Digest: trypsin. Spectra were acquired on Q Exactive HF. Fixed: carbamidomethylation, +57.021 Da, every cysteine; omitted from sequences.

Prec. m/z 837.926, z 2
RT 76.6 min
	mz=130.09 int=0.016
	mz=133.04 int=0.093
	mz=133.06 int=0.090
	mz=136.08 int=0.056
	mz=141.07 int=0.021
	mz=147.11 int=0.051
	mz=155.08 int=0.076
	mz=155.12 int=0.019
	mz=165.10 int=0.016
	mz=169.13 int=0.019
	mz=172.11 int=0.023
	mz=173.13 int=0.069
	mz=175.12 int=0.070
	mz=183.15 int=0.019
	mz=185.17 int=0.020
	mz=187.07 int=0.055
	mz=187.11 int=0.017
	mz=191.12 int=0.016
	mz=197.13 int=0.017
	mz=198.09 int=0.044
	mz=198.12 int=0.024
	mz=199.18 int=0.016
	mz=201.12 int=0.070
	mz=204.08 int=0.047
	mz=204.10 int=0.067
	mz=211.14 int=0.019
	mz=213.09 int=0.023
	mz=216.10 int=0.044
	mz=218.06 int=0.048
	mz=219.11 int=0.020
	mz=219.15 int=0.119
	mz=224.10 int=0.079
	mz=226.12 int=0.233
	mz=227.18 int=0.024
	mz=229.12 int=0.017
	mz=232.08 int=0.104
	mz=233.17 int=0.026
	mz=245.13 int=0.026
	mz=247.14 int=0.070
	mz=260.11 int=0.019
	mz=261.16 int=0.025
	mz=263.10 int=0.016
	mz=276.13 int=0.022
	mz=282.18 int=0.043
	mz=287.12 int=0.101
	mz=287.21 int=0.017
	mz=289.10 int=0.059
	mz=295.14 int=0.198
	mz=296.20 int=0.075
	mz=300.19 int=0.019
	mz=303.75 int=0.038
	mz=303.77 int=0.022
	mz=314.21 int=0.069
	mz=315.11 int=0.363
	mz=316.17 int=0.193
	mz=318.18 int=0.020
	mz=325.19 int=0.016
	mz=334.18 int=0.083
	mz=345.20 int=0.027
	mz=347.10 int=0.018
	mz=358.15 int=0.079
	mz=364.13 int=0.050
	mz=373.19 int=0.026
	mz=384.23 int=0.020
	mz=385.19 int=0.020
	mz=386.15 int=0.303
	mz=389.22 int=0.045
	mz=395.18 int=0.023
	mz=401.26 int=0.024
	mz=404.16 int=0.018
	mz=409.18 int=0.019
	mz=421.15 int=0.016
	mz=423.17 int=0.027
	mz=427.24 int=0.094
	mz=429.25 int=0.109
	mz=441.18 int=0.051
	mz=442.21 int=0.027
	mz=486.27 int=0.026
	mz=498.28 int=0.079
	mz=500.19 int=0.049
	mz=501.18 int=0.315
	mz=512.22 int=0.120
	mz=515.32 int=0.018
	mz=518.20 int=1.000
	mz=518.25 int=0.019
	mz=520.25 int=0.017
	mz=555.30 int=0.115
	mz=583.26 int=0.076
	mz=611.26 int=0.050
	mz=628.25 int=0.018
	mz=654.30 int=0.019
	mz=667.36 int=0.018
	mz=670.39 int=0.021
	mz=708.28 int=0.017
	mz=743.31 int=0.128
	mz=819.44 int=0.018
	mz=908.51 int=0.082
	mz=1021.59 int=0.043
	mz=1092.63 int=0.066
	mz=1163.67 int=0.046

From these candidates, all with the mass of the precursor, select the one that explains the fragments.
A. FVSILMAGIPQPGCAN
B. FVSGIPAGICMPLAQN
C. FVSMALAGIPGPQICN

Select A (FVSILMAGIPQPGCAN). The counts of b and y ions that match are 9 for A, 3 for B and 3 for C.

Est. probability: 99%
Identified fragments: y5 518.20, internal PGC 315.11, y5-NH3 501.18, internal PGCA 386.15, b3-H2O 316.17, y7 743.31, a2 219.15, b4-H2O 429.25, imm. C(cam) 133.04, y1 133.06, b3 334.18, internal SIL-H2O 296.20, b2 247.14, internal SIL 314.21, y2 204.10, internal GCA 289.10, y2-NH3 187.07, internal PQPGCA 611.26, y3 364.13, internal VSI-H2O 282.18, internal LMAG 373.19, internal VSI 300.19, internal MAG 260.11, y3-NH3 347.10, b8 819.44, y4 421.15